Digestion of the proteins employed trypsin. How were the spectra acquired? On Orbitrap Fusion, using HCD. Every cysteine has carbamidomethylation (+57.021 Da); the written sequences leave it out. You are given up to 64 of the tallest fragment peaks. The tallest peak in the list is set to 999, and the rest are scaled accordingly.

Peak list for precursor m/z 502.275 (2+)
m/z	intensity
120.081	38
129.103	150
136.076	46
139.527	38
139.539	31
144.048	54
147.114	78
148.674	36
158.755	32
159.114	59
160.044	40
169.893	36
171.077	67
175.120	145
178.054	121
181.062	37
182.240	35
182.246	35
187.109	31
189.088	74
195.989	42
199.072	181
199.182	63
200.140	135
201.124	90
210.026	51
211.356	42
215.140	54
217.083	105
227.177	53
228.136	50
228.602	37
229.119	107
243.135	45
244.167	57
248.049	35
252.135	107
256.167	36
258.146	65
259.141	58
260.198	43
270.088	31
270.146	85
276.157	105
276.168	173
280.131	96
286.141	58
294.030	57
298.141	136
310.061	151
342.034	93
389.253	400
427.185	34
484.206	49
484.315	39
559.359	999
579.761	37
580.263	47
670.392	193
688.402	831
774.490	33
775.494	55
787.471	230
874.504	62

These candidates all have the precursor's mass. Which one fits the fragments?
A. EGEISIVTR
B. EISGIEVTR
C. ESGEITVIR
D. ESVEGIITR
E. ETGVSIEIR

D, ESVEGIITR. Tally of matched b and y ions: 3 for A, 4 for B, 4 for C, 8 for D and 2 for E.

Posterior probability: 0.99
Interpreted peaks: 559.36 [y5], 688.40 [y6], 389.25 [y3], 787.47 [y7], 670.39 [y6-H2O], 199.07 [b2-H2O], 276.17 [y2], 175.12 [y1], 298.14 [b3-H2O], 229.12 [int(VE)], 217.08 [b2], 201.12 [int(VE-CO)], 189.09 [a2], 199.18 [int(II-CO)], 874.50 [y8], 159.11 [int(SV-CO)], 286.14 [int(VEG)], 259.14 [y2-NH3], 215.14 [int(IT)], 227.18 [int(II)], 484.21 [b5-H2O], 427.19 [b4-H2O], 187.11 [int(SV)]